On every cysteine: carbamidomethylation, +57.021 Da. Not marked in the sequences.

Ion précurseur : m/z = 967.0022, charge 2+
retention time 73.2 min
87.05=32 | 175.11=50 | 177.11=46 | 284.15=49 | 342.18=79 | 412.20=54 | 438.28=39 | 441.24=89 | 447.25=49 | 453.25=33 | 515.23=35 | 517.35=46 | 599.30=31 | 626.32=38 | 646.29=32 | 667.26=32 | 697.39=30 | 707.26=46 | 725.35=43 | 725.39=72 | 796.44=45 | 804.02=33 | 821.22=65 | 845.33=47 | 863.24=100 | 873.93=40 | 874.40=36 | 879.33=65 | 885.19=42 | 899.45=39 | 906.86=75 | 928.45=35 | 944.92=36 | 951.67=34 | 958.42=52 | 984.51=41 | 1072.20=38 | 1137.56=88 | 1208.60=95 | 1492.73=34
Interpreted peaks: 1137.56 (y(11)); 1208.60 (y(12)); 1492.73 (y(15)); 342.18 (b(3)); 441.24 (b(4)); 626.32 (b(6)); 725.39 (b(7)); 796.44 (b(8))
Plausible peptides:
1. NINVNAVAPGFIASDMTAK (confidence 0.90)
Modified residues: none | Theoretical neutral mass: 1931.9775 Da | Precursor mass error: +6.4 ppm | Bonds covered: 5 of 18 | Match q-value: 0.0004 | Order not shown by the fragments: N1-N3, N5-A6, P9-K19

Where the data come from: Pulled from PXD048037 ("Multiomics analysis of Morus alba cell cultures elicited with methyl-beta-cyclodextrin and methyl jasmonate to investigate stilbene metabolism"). Sample source (organism): Morus alba. Sample conditions: material: suspension culture cells; extract: total protein, phenol extraction, tryptic digest; time: 24 h. The protease used was trypsin. MS/MS on 6550 iFunnel Q-TOF LC/MS, fragmentation by CID.